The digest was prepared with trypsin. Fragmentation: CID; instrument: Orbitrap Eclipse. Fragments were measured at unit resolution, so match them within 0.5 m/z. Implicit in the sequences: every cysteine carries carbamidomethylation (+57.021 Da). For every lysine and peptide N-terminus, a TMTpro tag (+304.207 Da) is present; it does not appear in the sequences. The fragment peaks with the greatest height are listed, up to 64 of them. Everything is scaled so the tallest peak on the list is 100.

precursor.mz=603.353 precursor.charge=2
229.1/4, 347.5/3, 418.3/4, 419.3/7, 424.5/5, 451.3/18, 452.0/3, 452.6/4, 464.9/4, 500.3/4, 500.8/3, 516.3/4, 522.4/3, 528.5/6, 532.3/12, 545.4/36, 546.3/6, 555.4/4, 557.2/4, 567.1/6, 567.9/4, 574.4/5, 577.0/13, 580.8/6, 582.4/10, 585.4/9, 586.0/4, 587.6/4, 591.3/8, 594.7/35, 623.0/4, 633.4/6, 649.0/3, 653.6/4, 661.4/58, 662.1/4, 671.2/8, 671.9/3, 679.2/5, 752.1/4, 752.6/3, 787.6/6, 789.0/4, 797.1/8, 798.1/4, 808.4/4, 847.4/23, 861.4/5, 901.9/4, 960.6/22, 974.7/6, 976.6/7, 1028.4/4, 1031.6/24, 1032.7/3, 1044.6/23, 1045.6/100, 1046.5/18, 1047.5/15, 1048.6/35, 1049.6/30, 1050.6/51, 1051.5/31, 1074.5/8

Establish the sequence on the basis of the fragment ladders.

The precursor sits at m/z 603.353 with charge 2+, so the neutral mass is 1204.691 Da.

In the b series, reading runs from the N-terminus and begins at a proton (1.007):
b1 419.3: +418.3 = N with the terminal +304.21
b2 532.3: +113.0 = L/I
b3 661.4: +129.1 = E
b4 847.4: +186.0 = W
b5 960.6: +113.2 = L/I
b6 1031.6: +71.0 = A
End of the b ladder to MH+ - H2O: 156.1 = R

This spectrum was matched to NLEWLAR, which has a computed mass of 1204.689 Da. Telling L from I takes more than these masses.

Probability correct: 98%
Matched peaks:
545.4: y4
787.6: y6
419.3: b1
532.3: b2
661.4: b3
847.4: b4
960.6: b5
1031.6: b6
229.1: y2-NH3
633.4: a3
594.7: parent-H2O²⁺
546.3: y4 M+1
1032.7: b6 M+1